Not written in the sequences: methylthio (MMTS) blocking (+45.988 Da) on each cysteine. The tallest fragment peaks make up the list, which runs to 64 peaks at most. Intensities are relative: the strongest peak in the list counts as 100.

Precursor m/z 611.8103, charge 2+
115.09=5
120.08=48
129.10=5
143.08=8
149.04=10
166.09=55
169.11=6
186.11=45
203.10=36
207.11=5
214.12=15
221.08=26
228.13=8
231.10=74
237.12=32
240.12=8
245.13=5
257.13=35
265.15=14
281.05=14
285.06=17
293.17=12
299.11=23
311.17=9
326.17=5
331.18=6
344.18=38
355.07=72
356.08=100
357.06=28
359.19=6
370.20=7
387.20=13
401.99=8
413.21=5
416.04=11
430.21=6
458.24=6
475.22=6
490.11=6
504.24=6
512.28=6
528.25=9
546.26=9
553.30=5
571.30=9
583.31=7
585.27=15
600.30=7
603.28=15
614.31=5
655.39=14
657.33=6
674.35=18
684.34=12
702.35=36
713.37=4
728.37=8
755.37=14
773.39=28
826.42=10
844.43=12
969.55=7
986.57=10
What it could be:
  TELMAGVAANVF | 0.99
PTMs: none
Chemical formula: C54H87N13O17S
Calculated monoisotopic mass: 1221.6064 Da
Explained intensity: 41%
Bond coverage: 10 of 11
Source protein: Vitellogenin (EOD39_12989, A0A662YPP2)
Observed mass: 1221.606 Da
Cleavage: one end was not made by the enzyme
Order not fixed by the main ion series: T1-E2
Fragment assignments: 166.09 = y1; 265.15 = y2; 231.10 = b2; 344.18 = b3; 475.22 = b4; 546.26 = b5; 603.28 = b6; 702.35 = b7; 773.39 = b8; 844.43 = b9; 504.24 = y5-NH3; 326.17 = b3-H2O; 528.25 = b5-H2O; 585.27 = b6-H2O; 684.34 = b7-H2O; 755.37 = b8-H2O; 826.42 = b9-H2O; 203.10 = a2; 228.13 = int. AGV; 120.08 = imm F

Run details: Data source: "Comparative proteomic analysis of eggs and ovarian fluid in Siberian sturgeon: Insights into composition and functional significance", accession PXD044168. The biological material was derived from Acipenser baerii. The protease used was trypsin. The instrument in this experiment was Orbitrap Exploris 480.